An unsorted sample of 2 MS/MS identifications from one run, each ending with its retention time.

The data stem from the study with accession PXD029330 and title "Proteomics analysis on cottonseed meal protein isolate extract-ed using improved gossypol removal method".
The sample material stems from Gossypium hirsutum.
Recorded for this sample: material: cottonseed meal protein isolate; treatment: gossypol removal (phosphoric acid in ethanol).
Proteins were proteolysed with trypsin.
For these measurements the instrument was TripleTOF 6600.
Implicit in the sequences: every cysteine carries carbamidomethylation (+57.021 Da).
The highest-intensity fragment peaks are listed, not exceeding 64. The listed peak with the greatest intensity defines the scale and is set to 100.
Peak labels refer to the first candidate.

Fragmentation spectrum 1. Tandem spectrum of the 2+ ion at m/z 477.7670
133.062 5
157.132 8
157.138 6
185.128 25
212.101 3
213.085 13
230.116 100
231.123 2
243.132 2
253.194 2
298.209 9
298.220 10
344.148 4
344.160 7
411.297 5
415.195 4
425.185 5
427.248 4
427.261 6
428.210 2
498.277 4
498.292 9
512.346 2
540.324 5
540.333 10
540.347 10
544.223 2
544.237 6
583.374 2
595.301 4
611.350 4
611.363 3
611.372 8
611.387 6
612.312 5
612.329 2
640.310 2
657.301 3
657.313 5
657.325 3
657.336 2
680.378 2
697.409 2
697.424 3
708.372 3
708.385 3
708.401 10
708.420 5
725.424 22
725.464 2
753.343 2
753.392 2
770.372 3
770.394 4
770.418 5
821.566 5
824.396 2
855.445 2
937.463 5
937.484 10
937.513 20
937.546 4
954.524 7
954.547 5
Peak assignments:
133.062,y1
230.116,y2
344.160,y3
415.195,y4
544.237,y5
657.325,y6
770.394,y7
185.128,b2
298.209,b3
411.297,b4
540.333,b5
611.372,b6
725.424,b7
213.085,y2-NH3
753.392,y7-NH3
708.385,b7-NH3
157.132,a2
512.346,a5
697.424,a7
954.524,precursor
243.132,internal LE
Proposed peptide: IAILEANPN (confidence 0.99)
Eluted at 43.1 min

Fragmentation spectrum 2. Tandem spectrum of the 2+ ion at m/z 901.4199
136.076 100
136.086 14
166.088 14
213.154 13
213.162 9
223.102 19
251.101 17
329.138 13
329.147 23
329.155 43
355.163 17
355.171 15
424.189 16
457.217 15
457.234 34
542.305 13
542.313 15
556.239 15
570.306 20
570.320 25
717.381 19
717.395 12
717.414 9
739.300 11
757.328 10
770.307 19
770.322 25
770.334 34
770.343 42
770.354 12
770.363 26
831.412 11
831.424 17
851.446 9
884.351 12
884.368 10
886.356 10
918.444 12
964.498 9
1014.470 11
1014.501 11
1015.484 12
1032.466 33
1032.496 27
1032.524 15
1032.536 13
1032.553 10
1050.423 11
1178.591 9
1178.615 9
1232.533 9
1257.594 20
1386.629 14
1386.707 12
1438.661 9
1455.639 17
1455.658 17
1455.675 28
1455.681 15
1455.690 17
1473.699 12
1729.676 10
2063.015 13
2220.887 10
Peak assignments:
166.088,y1
329.147,y2
770.334,y6
884.368,y7
1232.533,y10
213.162,b2
457.234,b4
570.320,b5
717.381,b6
831.424,b7
918.444,b8
1032.496,b9
1257.594,b11
1386.629,b12
1473.699,b13
1014.501,b9-H2O
1015.484,b9-NH3
1455.675,b13-H2O
355.163,internal PQE
136.076,Y immonium
Proposed peptide: LVDEIFNSNPQESYF (confidence 0.99)
Eluted at 69.8 min